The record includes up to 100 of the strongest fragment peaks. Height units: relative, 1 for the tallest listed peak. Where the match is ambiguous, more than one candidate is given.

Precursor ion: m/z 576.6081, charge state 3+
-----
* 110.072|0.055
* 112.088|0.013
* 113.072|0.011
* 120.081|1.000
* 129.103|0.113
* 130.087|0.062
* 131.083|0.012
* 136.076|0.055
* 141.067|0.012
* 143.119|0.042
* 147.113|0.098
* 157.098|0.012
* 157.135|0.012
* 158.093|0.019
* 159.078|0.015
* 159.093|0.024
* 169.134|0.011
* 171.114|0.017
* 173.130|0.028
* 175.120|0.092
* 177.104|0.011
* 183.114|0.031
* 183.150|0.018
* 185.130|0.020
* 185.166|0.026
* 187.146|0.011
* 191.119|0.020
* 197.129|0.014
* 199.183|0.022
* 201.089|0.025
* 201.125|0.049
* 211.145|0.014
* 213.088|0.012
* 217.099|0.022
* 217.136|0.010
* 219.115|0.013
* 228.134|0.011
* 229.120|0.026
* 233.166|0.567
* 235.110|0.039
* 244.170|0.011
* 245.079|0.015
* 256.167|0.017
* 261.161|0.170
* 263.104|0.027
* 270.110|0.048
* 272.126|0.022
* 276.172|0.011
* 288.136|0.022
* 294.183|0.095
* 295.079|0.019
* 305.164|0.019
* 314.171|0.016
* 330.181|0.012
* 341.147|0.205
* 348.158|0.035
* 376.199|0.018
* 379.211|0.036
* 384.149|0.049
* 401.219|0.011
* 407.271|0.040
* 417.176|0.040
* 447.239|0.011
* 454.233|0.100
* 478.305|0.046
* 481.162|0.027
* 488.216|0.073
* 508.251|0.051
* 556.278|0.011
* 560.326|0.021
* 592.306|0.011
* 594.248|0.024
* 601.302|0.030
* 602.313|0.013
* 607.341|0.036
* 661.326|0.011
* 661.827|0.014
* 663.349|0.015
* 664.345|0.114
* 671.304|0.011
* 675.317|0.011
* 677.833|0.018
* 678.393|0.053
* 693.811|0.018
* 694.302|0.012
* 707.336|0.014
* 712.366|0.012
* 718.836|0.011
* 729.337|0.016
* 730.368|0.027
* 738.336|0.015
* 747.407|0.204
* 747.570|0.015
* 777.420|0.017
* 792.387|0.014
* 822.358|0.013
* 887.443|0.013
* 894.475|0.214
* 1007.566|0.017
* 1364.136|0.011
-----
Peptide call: M(ox)M(ox)WLIDELGVEGFR
Certainty: very high, 99%
Alternatives: none
PTMs: oxidation on M1 and oxidation on M2 | Molecular formula: C77H118N18O23S2 | Calculated mass: 1726.8059 Da | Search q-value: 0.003 | Measured neutral mass: 1726.802 Da
Peak assignments: 112.09 imm R-NH3 | 120.08 imm F | 158.09 y_1-NH3 | 159.09 imm W | 175.12 y_1 | 295.08 b_2 | 305.16 y_2-NH3 | 379.21 y_3 | 481.16 b_3 | 508.25 y_4 | 594.25 b_4 | 664.35 y_6 | 707.34 b_5 | 777.42 y_7 | 822.36 b_6

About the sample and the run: The enzyme used for digestion was trypsin. Tandem mass spectra were obtained by HCD.